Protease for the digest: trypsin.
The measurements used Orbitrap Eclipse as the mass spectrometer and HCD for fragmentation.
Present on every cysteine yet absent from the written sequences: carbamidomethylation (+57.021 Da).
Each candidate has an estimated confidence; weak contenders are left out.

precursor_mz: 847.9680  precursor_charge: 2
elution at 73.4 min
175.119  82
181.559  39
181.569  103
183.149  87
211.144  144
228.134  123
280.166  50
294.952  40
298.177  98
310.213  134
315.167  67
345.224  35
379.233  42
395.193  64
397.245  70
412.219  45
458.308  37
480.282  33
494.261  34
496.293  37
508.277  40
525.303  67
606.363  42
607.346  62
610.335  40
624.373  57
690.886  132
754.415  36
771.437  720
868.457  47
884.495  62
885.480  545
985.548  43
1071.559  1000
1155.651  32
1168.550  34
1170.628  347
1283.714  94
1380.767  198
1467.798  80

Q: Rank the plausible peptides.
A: LNSPLVWNPSELK(+42.01)R - almost certain, 99%

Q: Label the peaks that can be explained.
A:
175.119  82 [y1+]
181.559  39 [none]
181.569  103 [none]
183.149  87 [internal-PL-CO]
211.144  144 [internal-PL]
228.134  123 [b2+]
280.166  50 [internal-SPL-H2O]
294.952  40 [none]
298.177  98 [internal-SPL]
310.213  134 [internal-PLV]
315.167  67 [b3+]
345.224  35 [y2+]
379.233  42 [none]
395.193  64 [b4-NH3+]
397.245  70 [internal-SPLV]
412.219  45 [b4+]
458.308  37 [y3+]
480.282  33 [none]
494.261  34 [none]
496.293  37 [internal-PLVW]
508.277  40 [b5-NH3+]
525.303  67 [b5+]
606.363  42 [b6-H2O+]
607.346  62 [b6-NH3+]
610.335  40 [internal-PLVWN]
624.373  57 [b6+]
690.886  132 [y11++]
754.415  36 [y6-NH3+]
771.437  720 [y6+]
868.457  47 [y7-NH3+]
884.495  62 [none]
885.480  545 [y7+]
985.548  43 [none]
1071.559  1000 [y8+]
1155.651  32 [none]
1168.550  34 [none]
1170.628  347 [y9+]
1283.714  94 [y10+]
1380.767  198 [y11+]
1467.798  80 [y12+]